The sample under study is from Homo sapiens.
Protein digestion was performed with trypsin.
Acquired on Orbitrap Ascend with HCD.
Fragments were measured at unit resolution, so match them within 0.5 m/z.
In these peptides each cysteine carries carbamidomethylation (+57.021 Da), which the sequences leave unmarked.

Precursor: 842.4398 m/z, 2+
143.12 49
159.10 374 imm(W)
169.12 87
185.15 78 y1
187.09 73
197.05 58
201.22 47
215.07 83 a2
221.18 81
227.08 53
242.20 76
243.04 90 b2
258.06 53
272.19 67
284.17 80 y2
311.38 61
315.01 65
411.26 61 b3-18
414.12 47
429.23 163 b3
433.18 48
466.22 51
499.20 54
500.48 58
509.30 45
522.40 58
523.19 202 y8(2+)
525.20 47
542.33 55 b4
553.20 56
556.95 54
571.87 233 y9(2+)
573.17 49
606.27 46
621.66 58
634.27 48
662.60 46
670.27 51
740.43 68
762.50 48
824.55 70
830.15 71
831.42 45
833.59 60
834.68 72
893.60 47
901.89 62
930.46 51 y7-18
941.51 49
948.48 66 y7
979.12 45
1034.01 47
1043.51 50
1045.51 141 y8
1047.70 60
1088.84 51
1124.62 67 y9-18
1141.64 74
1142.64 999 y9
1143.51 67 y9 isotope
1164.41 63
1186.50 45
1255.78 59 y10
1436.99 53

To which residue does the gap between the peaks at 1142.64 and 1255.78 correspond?
The step is 113.14; leucine or isoleucine (L/I) has residue mass 113.08 and matches it.

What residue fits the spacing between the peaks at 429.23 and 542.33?
The distance between the peaks is 113.10, which fits the residue mass of leucine or isoleucine (L/I), 113.08.

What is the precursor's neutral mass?
1682.865 Da; that is (m/z − 1.00728) times 2.

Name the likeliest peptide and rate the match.
  EIWLPPPQFYEVR[Label:13C(6)15N(4)] - 0.99

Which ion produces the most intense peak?
m/z 1142.64 corresponds to y9, i.e. the last 9 residues (PPPQFYEVR), charge 1+.

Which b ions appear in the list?
b2, b3 and b4.

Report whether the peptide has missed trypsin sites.
Zero.